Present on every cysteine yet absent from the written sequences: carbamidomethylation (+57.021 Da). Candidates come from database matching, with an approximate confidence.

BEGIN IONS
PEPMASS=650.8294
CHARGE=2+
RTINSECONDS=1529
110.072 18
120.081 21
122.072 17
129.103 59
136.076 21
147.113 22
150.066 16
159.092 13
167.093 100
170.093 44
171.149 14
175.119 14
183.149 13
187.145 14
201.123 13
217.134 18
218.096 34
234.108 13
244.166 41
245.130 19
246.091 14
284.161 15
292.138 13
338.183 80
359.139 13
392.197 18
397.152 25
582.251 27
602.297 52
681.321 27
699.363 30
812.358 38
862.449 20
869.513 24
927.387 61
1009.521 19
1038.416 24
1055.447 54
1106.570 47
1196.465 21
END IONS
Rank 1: GHPFFLPCTPK - 99%
Bond coverage: 6 of 10 | Taxon: Saccharomyces cerevisiae | Observed mass: 1299.644 Da | Cleavage: one end was not made by the enzyme
Interpreted peaks: [(147.113, "y1"), (244.166, "y2"), (602.297, "y5"), (862.449, "y7"), (1009.521, "y8"), (1106.570, "y9"), (292.138, "b3"), (699.363, "b6"), (129.103, "y1-H2O"), (167.093, "a2"), (359.139, "PCT internal"), (392.197, "PFF internal"), (110.072, "imm. H"), (120.081, "imm. F")]

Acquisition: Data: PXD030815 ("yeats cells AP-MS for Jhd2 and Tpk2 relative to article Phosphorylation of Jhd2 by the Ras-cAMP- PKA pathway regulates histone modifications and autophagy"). Organism: Saccharomyces cerevisiae. Yeast grown in YPD to OD600 1.0; bead-beater lysis; anti-FLAG or IgG bead pull-down of tagged bait; on-bead reduction, alkylation, trypsin digestion; C18 desalting; nanoLC (PepMap C18, 70 min gradient) on Q Exactive HF, DDA; Proteome Discoverer search with phosphosites. Sample details: material: affinity-purified protein complexes from cell lysate; medium: YPD rich medium; time: grown to OD600 1.0; extract: anti-FLAG or IgG bead affinity purification, on-bead trypsin digest. Enzyme: trypsin. Fragmentation was carried out by HCD, with Q Exactive HF as the instrument.